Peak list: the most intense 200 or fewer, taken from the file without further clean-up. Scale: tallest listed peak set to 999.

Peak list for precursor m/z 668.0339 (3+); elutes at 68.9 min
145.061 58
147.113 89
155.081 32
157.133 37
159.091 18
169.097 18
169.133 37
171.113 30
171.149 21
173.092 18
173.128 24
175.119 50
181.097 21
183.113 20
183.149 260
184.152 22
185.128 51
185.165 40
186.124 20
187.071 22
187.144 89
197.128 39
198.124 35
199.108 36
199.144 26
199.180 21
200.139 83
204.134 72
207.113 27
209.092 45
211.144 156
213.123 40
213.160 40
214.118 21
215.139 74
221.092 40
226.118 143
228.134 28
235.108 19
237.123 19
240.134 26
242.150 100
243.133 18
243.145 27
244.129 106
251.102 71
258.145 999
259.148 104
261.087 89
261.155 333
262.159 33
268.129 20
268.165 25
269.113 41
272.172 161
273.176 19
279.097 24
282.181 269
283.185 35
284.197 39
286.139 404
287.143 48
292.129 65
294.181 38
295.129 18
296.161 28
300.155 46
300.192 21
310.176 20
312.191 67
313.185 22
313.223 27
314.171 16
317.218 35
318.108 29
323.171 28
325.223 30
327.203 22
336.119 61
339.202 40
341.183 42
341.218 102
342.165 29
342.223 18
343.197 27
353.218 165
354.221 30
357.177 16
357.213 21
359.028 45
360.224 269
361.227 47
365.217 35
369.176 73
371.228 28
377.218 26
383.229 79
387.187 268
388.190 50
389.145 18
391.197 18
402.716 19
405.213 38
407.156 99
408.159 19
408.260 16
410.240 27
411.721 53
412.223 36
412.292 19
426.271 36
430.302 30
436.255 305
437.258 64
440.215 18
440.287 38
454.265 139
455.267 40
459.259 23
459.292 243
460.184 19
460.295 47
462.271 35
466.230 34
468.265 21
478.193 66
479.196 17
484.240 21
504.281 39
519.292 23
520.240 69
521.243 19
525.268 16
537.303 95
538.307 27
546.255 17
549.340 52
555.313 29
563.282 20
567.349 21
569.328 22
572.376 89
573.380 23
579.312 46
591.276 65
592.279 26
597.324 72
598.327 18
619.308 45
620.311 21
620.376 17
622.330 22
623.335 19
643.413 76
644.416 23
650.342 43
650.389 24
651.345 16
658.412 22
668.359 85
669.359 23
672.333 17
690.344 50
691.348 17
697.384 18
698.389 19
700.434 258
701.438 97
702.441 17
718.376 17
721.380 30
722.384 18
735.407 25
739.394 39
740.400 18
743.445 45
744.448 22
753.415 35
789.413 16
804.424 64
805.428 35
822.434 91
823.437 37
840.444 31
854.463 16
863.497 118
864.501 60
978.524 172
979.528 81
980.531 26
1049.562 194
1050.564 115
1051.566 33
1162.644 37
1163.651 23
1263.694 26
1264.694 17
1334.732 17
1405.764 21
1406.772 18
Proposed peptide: (+57.02)-DLTPIAATIADYGAIVVNK
How sure: medium
Measured neutral mass: 2001.080 Da
Identified fragments:
ion	m/z
y1	147.113
y2	261.155
y3	360.224
y4	459.292
y5	572.376
y6	643.413
y7	700.434
y8	863.497
y9	978.524
y10	1049.562
y11	1162.644
y12	1263.694
y13	1334.732
y14	1405.764
b2	286.139
b3	387.187
b4	484.240
b5	597.324
b7	739.394
b8	840.444
y2-H2O	243.145
y2-NH3	244.129
y3-NH3	343.197
b2-H2O	268.129
b3-H2O	369.176
b4-H2O	466.230
b5-H2O	579.312
b7-H2O	721.380
b8-H2O	822.434
a1	145.061
a2	258.145
a5	569.328
internal-AT-H2O	155.081
internal-IA-CO	157.133
internal-TP-CO	171.113
internal-VV-CO	171.149
internal-AT	173.092
internal-TP-H2O	181.097
internal-PI-CO	183.149
internal-IA	185.128
internal-IV-CO	185.165
internal-VN-CO	186.124
internal-AD	187.071
internal-LT-CO	187.144
internal-LT-H2O	197.128
internal-TP	199.108
internal-VV	199.144
internal-PI	211.144
internal-IV	213.160
internal-VN	214.118
internal-LT	215.139
internal-YG	221.092
internal-GAI	242.150
internal-DY-CO	251.102
internal-DY	279.097
internal-PIA	282.181
internal-AIV	284.197
internal-YGA	292.129
internal-LTP-H2O	294.181
internal-IAD	300.155
internal-LTP	312.191
internal-VVN	313.185
internal-DYG	336.119
internal-GAIV	341.218
internal-PIAA	353.218
internal-IAAT	357.213
internal-TPIA	383.229
internal-YGAI	405.213
internal-ADYG	407.156
internal-IVVN	426.271
internal-PIAAT	454.265
internal-PIAATI	567.349
internal-PI-CO 13C	184.152
a2 13C	259.148
y2 13C	262.159
internal-PIA 13C	283.185
b2 13C	287.143
internal-GAIV 13C	342.223
internal-PIAA 13C	354.221
y3 13C	361.227
b3 13C	388.190
internal-ADYG 13C	408.159
internal-PIAAT 13C	455.267
y4 13C	460.295
y5 13C	573.380
b5 13C	598.327
y6 13C	644.416
y7 13C	701.438
y7 13C2	702.441
b7-H2O 13C	722.384
b7 13C	740.400
b8-H2O 13C	823.437
y8 13C	864.501
y9 13C	979.528
y9 13C2	980.531
y10 13C	1050.564
y10 13C2	1051.566
y11 13C	1163.651
y12 13C	1264.694
y14 13C	1406.772

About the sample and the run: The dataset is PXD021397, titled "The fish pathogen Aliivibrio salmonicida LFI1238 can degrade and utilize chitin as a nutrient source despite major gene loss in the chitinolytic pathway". The sample was obtained from Aliivibrio salmonicida LFI1238. Recorded for this sample: strain: LFI1238; medium: minimal medium with 1% beta-chitin as sole carbon source; time: mid-exponential phase. Proteins were digested with trypsin. Instrument used: Q Exactive. Fragmentation used: HCD.